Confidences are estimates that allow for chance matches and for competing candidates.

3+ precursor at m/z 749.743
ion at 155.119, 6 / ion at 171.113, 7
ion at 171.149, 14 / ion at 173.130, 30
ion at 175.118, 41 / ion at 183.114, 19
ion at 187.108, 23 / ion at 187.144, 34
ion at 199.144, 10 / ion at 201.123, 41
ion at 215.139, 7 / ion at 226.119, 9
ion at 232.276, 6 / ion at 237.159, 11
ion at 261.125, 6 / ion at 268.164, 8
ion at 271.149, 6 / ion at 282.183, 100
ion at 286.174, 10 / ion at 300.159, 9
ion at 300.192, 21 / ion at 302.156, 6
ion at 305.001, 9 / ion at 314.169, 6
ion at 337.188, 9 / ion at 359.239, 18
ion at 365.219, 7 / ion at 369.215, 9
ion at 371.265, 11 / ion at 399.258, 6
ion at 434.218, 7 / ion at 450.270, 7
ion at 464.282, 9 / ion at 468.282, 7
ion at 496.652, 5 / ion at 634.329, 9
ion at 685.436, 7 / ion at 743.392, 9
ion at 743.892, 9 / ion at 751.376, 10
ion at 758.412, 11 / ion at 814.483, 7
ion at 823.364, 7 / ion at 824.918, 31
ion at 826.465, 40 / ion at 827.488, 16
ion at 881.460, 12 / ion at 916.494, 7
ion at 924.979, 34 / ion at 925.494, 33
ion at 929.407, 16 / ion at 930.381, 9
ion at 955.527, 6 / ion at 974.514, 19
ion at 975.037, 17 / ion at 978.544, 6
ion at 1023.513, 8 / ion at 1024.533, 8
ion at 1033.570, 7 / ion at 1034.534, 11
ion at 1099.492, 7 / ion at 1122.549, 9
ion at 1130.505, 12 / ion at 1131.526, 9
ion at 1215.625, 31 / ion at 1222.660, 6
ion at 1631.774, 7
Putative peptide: LSVVSIYGGRPYEPQIEALR (prob. 99%)
Molecular formula: C102H163N27O30; Monoisotopic mass: 2246.2059 Da; Intensity explained: 61%; Backbone bonds with an ion: 12 of 19; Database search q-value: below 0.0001; Observed mass: 2246.207 Da
Interpreted peaks: VV-CO internal 171.15; a2 173.13; y1 175.12; b2-H2O 183.11; SV internal 187.11; VV internal 199.14; b2 201.12; PQ internal 226.12; SVV-H2O internal 268.16; GGR internal 271.15; b3-H2O 282.18; SVV internal 286.17; b3 300.19; IEA internal 314.17; y3 359.24; y6++ 365.22; a4 371.27; b4 399.26; b5-H2O 468.28; y13++ 743.39; y13++ isotope 743.89; b14-NH3++ 751.38; y14++ 824.92; y7 826.47; y15++ 881.46; y16++ 924.98; y8 955.53; y17++ 974.51; y10 1215.63

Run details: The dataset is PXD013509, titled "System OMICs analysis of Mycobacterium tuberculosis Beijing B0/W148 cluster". Biological source: Mycobacterium tuberculosis. The sample: material: cells; medium: Middlebrook 7H9 with OADC; extract: whole-cell lysate, in-gel trypsin digest. The digestion used trypsin. Measurements were performed with Q Exactive as the instrument.